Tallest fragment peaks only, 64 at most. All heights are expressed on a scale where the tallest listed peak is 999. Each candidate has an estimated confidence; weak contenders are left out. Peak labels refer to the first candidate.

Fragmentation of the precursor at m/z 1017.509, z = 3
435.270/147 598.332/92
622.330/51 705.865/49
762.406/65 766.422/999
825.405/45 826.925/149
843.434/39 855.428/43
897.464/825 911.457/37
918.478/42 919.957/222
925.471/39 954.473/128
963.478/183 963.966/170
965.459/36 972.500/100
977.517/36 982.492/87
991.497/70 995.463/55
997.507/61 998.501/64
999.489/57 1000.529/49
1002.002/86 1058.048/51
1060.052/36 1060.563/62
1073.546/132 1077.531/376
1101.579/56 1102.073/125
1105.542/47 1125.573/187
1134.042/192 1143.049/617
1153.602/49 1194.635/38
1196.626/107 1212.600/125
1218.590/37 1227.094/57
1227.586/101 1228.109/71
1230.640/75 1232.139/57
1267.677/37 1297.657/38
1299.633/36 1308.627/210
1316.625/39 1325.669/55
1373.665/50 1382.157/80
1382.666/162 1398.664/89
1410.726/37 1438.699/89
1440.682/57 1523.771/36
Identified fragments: 435.27 [y3] | 598.33 [y4] | 705.87 [b14 2+] | 762.41 [b15 2+] | 766.42 [y6] | 826.93 [b16 2+] | 855.43 [b17 2+] | 897.46 [y7] | 919.96 [b18 2+] | 954.47 [b19-H2O 2+] | 963.48 [b19 2+] | 995.46 [y8-NH3] | 1077.53 [b21 2+] | 1125.57 [y9] | 1134.04 [b22-H2O 2+] | 1143.05 [b22 2+] | 1212.60 [y10] | 1218.59 [b24-NH3 2+] | 1227.09 [b24 2+] | 1227.59 [b24 2+ 13C] | 1299.63 [b25-H2O 2+] | 1308.63 [b25 2+] | 1382.16 [b26 2+] | 1382.67 [b26 2+ 13C] | 1398.66 [y12] | 1410.73 [b14] | 1438.70 [b27 2+]
Leading candidate: DSGISGRPLDLADLLEGESIDMPAYFLR
Posterior probability: 99%
Could also be: none close
Chemical formula: C134H212N34O45S; Intensity explained: 70%; Cleavages seen: 12 of 27; Neutral mass: 3049.505 Da; Order not shown by the fragments: D1-L14, I20-D21, P23-A24

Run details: The proteins had been digested by trypsin. Spectra were recorded on LTQ Orbitrap Velos using CID fragmentation.